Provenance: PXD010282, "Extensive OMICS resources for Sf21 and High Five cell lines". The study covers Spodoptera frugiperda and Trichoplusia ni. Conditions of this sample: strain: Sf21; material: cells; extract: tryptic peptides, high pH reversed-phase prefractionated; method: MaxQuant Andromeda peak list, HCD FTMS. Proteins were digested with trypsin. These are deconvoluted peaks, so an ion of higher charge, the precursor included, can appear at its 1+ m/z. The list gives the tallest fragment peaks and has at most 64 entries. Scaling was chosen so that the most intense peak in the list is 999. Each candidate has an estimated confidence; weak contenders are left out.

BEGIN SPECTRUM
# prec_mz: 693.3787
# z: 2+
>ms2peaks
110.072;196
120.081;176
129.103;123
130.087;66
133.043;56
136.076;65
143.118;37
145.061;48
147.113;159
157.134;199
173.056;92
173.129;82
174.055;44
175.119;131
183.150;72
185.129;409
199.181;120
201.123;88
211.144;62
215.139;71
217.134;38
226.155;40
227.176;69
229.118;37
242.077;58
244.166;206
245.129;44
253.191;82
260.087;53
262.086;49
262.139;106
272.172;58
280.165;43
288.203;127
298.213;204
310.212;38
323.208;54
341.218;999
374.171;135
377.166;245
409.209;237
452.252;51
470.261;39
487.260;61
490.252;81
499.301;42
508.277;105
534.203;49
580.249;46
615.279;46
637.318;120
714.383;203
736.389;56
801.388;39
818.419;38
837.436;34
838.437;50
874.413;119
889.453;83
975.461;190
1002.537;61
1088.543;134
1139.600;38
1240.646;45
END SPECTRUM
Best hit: LAILTC[Carbamidomethyl]PFEPPK
ID confidence: 0.99
Next best: none close
Explained intensity: 58% | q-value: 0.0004 | Precursor neutral mass: 1384.743 Da | Stretches of unproven order: L1-A2, P7-F8
What each peak is:
| m/z | ion |
|---|---|
| 147.113 | y1 |
| 244.166 | y2 |
| 341.218 | y3 |
| 470.261 | y4 |
| 714.383 | y6 |
| 874.413 | y7 |
| 975.461 | y8 |
| 1088.543 | y9 |
| 185.129 | b2 |
| 298.213 | b3 |
| 129.103 | y1-H2O |
| 130.087 | y1-NH3 |
| 226.155 | y2-H2O |
| 323.208 | y3-H2O |
| 452.252 | y4-H2O |
| 157.134 | a2 |
| 199.181 | int IL-CO |
| 215.139 | int LT |
| 217.134 | int PF-CO |
| 227.176 | int IL |
| 245.129 | int PF |
| 262.086 | int TC[Carbamidomethyl] |
| 374.171 | int PFE |
| 534.203 | int C[Carbamidomethyl]PFE |
| 120.081 | immonium F |
| 133.043 | immonium C(cam) |